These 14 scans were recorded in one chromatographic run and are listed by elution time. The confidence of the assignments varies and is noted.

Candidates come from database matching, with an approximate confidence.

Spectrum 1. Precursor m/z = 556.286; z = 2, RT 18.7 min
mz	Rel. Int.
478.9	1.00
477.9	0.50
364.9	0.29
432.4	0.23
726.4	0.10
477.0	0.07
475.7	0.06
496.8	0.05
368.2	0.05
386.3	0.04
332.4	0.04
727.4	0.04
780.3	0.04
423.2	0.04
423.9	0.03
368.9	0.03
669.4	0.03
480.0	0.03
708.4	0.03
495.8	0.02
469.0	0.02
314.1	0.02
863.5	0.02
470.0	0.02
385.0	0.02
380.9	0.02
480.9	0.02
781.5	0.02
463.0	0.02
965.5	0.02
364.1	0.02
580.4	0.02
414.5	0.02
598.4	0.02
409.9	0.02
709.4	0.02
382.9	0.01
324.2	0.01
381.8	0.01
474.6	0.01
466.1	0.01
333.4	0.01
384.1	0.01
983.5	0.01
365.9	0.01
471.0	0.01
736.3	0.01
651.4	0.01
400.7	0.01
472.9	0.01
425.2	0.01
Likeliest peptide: unknown
Precursor neutral mass: 1110.557 Da

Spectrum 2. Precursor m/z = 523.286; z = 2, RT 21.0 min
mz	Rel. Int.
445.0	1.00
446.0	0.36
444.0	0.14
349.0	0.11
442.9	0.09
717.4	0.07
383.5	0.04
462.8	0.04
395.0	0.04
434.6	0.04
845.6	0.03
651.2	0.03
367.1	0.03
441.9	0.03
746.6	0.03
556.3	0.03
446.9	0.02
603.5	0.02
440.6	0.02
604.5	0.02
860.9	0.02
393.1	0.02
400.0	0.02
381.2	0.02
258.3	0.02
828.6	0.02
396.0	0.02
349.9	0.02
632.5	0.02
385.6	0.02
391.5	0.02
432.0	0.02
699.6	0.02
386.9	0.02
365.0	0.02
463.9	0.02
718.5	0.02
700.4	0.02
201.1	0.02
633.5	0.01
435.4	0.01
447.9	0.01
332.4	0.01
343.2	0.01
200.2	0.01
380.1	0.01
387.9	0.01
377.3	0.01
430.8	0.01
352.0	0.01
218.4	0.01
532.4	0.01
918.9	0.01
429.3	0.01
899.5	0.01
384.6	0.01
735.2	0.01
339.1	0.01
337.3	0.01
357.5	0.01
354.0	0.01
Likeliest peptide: not identified
Precursor neutral mass: 1044.557 Da

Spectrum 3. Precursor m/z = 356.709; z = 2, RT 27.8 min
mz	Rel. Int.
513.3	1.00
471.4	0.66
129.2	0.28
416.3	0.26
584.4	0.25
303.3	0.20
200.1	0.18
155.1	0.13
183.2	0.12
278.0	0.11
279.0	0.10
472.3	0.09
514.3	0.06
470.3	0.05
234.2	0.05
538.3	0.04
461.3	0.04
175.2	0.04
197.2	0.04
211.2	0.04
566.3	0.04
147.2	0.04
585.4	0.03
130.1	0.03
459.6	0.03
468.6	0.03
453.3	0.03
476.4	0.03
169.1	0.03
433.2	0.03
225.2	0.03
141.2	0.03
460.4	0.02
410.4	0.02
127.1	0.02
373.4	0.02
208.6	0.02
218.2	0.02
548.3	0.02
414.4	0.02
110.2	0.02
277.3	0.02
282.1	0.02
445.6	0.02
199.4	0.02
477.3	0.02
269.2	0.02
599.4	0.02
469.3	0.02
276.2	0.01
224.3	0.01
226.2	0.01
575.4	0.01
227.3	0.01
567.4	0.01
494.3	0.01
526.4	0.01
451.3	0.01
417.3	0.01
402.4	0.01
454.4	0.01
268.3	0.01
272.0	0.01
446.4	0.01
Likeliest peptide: GAAPIQR
Confidence in the match: 0.75
Precursor neutral mass: 711.403 Da
Annotated peaks: 129.2 -> b2, 175.2 -> y1, 200.1 -> b3, 303.3 -> y2, 410.4 -> b5, 416.3 -> y3, 417.3 -> y3 isotope, 513.3 -> y4, 514.3 -> y4 isotope, 538.3 -> b6, 584.4 -> y5, 585.4 -> y5 isotope

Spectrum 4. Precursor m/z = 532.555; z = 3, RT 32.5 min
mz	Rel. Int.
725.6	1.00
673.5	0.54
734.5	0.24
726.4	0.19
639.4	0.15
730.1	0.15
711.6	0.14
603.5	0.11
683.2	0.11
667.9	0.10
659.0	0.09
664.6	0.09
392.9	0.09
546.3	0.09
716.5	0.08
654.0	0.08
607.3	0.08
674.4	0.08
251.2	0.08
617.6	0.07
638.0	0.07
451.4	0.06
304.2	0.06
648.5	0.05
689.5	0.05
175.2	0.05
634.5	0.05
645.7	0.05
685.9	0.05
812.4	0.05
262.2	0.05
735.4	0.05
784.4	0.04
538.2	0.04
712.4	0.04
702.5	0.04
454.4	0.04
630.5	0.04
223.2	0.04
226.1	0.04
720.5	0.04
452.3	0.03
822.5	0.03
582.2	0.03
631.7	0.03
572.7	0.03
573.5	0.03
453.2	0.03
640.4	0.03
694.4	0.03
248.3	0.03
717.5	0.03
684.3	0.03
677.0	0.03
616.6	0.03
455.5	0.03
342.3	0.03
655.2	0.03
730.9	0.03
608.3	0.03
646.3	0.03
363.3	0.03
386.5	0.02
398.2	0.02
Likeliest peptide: no confident match
Precursor neutral mass: 1594.643 Da

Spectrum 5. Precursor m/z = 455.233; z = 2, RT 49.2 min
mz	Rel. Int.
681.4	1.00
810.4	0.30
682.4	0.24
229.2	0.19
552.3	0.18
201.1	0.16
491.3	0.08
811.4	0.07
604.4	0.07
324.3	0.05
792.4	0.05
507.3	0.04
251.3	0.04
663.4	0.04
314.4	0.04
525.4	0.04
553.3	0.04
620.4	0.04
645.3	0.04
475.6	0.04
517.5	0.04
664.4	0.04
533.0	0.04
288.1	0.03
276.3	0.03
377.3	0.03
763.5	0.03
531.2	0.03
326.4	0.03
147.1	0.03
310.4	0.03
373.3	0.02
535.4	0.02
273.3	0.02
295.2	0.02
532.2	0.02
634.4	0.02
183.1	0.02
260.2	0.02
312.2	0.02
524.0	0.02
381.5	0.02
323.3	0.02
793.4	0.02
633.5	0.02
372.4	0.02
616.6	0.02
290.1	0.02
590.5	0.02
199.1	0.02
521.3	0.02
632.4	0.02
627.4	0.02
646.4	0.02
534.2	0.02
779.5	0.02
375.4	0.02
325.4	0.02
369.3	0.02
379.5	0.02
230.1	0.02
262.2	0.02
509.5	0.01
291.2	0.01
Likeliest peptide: VEEYLEK
Confidence in the match: 0.90
Modified residues: none | Calculated mass: 908.4491 Da | Protein: ABC transporter ATP-binding protein (B9G79_01685, A0A1Z3ND26) | Protein's organism: Bdellovibrio bacteriovorus | Precursor neutral mass: 908.451 Da | Stretches of unproven order: Y4-L5
Annotated peaks: 147.1 -> y1, 201.1 -> a2, 229.2 -> b2, 276.3 -> y2, 535.4 -> y4-NH3, 552.3 -> y4, 553.3 -> y4 isotope, 634.4 -> b5, 663.4 -> y5-H2O, 681.4 -> y5, 682.4 -> y5 isotope, 763.5 -> b6, 792.4 -> y6-H2O, 810.4 -> y6, 811.4 -> y6 isotope

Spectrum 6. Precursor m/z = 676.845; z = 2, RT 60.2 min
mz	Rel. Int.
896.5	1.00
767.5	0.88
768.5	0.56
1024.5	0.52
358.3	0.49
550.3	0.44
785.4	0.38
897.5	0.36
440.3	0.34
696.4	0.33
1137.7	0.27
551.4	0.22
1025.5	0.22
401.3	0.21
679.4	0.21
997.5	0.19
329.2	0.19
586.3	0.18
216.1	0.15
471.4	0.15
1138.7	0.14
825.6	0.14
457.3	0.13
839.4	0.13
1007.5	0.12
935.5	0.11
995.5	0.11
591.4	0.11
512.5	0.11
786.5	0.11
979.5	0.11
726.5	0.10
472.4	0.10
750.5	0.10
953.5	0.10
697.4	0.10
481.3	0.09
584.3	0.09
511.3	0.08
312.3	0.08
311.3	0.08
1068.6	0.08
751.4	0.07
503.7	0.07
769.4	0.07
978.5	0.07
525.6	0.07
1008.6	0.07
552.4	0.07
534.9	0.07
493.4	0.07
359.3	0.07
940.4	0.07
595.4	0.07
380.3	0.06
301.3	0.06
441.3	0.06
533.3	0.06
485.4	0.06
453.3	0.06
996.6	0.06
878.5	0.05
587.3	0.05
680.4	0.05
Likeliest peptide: NYYDIGVAVGGPK
Confidence in the match: 0.35
Precursor neutral mass: 1351.675 Da
Annotated peaks: 301.3 -> y3, 358.3 -> y4, 359.3 -> y4 isotope, 440.3 -> y5-NH3, 457.3 -> y5, 511.3 -> y6-NH3, 726.5 -> b6, 825.6 -> b7, 878.5 -> b8-H2O, 896.5 -> b8, 897.5 -> b8 isotope, 978.5 -> b9-NH3, 995.5 -> b9, 996.6 -> b9 isotope

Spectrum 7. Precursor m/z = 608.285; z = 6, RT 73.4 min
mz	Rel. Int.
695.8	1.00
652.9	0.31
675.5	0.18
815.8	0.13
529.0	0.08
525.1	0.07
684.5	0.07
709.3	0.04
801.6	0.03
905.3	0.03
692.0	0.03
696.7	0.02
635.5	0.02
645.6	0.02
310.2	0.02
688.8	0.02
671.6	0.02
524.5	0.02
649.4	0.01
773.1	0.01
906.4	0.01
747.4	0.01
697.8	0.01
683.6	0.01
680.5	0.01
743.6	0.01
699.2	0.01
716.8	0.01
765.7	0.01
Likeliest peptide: unassigned
Precursor neutral mass: 3643.666 Da

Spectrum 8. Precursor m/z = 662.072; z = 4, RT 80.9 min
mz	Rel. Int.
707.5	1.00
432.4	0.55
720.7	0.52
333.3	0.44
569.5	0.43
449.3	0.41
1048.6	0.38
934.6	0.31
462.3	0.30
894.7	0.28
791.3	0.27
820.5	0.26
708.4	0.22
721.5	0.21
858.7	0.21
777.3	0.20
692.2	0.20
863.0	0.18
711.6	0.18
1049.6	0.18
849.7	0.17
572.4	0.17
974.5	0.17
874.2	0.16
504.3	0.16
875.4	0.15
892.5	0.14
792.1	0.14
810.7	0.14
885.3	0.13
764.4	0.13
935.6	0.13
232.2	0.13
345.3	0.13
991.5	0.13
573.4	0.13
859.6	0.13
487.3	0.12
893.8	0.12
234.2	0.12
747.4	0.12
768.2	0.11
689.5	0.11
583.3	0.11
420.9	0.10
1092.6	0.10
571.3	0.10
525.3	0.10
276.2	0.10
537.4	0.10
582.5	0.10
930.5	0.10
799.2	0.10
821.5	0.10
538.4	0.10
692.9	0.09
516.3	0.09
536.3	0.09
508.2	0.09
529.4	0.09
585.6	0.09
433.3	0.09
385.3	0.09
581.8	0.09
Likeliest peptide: unassigned
Precursor neutral mass: 2644.259 Da

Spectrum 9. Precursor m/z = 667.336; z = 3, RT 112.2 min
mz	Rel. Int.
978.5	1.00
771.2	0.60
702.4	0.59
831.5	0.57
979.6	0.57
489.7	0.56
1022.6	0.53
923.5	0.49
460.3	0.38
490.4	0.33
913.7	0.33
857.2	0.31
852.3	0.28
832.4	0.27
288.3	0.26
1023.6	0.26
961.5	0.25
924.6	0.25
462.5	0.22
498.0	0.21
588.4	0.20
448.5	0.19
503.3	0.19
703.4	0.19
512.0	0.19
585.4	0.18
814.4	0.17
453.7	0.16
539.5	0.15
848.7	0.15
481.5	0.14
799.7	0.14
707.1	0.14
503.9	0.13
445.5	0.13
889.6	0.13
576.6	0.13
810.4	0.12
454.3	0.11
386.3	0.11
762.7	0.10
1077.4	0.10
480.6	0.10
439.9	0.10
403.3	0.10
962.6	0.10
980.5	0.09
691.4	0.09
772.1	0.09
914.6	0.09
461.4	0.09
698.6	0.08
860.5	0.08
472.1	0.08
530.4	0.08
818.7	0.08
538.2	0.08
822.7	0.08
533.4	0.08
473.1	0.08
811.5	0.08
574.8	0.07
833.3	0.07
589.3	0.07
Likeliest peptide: VSM[Oxidation]LRVEFSAEFEQVVN
Confidence in the match: 0.40
Precursor neutral mass: 1998.986 Da
Annotated peaks: 489.7 -> b8++, 533.4 -> b9++, 588.4 -> y5, 589.3 -> y5 isotope, 702.4 -> b6, 703.4 -> b6 isotope, 707.1 -> b12++, 771.2 -> b13++, 814.4 -> b7-NH3, 831.5 -> b7, 832.4 -> b7 isotope, 978.5 -> b8, 979.6 -> b8 isotope, 1022.6 -> y9, 1023.6 -> y9 isotope

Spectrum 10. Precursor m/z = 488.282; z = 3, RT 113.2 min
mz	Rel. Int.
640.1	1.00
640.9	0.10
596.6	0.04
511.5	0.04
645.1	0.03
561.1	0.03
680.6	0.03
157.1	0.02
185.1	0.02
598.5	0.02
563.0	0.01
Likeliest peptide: ALSKPDKYADVKK
Confidence in the match: 0.50
Precursor neutral mass: 1461.824 Da
Annotated peaks: 157.1 -> a2, 185.1 -> b2, 596.6 -> y10++, 640.1 -> y11++

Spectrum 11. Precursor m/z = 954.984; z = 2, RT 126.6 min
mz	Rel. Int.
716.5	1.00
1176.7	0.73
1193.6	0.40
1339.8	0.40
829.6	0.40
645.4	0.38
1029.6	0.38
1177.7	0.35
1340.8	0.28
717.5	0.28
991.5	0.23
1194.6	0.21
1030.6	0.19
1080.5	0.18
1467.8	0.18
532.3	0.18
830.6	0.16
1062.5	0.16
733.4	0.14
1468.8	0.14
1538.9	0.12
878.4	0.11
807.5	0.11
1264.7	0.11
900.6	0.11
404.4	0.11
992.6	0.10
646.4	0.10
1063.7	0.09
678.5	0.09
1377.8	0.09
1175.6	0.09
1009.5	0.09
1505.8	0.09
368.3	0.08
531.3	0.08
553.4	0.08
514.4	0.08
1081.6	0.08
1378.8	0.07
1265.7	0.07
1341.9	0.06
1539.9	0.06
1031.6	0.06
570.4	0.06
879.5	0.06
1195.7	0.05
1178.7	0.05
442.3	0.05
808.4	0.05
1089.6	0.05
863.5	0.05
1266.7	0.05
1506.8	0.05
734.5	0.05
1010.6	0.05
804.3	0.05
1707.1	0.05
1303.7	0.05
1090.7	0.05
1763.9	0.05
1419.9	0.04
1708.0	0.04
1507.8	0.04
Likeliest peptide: no peptide assigned
Precursor neutral mass: 1907.953 Da

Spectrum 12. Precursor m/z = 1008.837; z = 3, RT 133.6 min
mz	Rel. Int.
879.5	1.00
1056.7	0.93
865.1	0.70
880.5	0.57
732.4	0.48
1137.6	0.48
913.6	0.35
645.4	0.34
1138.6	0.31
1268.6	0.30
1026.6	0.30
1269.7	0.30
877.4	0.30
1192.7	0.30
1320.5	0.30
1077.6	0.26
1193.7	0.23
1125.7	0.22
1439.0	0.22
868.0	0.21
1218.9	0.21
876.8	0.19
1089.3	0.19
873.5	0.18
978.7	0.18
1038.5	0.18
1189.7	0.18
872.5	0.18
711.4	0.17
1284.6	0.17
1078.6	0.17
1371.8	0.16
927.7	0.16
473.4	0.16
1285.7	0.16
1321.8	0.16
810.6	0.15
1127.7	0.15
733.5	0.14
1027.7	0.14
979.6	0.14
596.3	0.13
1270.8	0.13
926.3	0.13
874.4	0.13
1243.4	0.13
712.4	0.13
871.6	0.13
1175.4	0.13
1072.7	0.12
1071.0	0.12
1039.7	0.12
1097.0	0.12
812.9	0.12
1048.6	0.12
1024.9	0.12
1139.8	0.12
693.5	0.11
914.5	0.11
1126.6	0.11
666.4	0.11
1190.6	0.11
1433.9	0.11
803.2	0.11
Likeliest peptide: unknown
Precursor neutral mass: 3023.489 Da

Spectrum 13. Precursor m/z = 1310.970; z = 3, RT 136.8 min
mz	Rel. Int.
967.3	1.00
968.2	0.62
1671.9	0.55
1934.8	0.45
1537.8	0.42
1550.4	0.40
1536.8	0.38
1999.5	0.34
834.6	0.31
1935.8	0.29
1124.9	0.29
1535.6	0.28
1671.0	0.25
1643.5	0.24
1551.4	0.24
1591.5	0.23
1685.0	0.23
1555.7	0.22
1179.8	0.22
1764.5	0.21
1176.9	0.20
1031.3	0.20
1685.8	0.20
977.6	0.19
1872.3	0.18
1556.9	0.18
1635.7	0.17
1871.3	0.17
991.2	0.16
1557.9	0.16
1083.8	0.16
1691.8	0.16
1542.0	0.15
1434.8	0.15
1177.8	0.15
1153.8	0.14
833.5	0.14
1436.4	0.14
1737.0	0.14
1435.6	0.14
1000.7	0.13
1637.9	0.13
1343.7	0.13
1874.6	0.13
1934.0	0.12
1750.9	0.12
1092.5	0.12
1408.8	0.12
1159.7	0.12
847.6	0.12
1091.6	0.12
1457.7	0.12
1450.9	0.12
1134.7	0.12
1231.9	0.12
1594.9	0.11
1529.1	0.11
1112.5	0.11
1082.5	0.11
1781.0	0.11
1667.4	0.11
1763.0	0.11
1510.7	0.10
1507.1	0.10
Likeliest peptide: no peptide assigned
Precursor neutral mass: 3929.888 Da

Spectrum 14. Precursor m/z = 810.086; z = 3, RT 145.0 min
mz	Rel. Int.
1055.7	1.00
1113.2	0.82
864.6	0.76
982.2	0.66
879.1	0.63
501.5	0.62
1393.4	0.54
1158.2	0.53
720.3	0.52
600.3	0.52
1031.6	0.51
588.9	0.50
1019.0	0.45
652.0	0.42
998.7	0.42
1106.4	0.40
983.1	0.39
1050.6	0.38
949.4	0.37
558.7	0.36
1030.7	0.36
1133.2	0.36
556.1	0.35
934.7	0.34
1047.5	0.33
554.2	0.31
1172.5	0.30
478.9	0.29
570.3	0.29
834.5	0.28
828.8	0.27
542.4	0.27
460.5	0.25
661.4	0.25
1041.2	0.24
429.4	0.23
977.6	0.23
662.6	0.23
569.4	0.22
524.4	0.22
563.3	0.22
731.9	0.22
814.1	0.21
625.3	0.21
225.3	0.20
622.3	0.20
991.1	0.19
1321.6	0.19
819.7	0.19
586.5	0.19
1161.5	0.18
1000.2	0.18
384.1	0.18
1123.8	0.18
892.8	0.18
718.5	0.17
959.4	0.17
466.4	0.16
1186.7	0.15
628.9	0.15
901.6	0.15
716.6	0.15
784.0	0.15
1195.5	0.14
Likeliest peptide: no confident match
Precursor neutral mass: 2427.236 Da

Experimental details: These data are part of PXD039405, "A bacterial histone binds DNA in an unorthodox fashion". Protease for the digest: trypsin. MS/MS fragmentation: CID. Low-resolution MS/MS; allow 0.5 m/z on fragment masses.